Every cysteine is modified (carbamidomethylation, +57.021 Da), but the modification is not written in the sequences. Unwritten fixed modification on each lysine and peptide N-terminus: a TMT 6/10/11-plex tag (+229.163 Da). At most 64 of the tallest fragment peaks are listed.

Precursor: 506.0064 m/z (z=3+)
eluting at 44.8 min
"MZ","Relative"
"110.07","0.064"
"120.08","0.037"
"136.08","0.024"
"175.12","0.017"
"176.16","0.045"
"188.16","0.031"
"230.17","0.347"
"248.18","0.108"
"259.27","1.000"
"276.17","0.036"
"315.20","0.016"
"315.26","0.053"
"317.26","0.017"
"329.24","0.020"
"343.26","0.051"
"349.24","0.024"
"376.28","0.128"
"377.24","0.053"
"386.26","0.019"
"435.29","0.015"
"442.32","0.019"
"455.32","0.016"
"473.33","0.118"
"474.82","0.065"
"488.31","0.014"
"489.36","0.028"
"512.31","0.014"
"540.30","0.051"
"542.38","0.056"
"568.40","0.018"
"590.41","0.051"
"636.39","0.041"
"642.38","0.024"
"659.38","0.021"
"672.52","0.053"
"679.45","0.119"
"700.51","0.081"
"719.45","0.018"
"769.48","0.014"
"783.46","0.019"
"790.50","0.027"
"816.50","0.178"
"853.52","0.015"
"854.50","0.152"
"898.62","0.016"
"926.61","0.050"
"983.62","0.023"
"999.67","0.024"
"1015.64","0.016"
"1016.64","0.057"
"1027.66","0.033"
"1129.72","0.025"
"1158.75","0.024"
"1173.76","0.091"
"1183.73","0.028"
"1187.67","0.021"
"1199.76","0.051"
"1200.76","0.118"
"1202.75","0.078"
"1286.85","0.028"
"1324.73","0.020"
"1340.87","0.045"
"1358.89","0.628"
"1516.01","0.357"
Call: IKPETLK
Estimated probability: 99%
Next best: -
Calculated mass: 1515.0005 Da; Precursor mass error: -2.0 ppm; Bonds covered: 6 of 6; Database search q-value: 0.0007; Source protein: Disulfide bond formation protein D (bdbD, O32218); Neutral mass: 1514.997 Da; Order taken from the database: none
Explained peaks:
y1: 376.28
y2: 489.36
y3: 590.41
y4: 719.45
y5: 816.50
y6: 1173.76
b1: 343.26
b2: 700.51
b4: 926.61
b5: 1027.66
a1: 315.26
a2: 672.52
a4: 898.62
a5: 999.67
precursor: 1516.01
cleaved tag: 230.17

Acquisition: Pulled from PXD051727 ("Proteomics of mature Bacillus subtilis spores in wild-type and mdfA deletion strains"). Sample source (organism): Bacillus subtilis PY79. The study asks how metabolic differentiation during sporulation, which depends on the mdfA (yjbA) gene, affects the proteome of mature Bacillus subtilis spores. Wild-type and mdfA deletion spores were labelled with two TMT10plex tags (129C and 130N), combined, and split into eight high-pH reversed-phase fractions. The sample: strain: PY79; material: mature spores; extract: high pH reversed-phase peptide fraction; fraction: 7. Proteins were proteolysed with trypsin. The instrument was Orbitrap Fusion.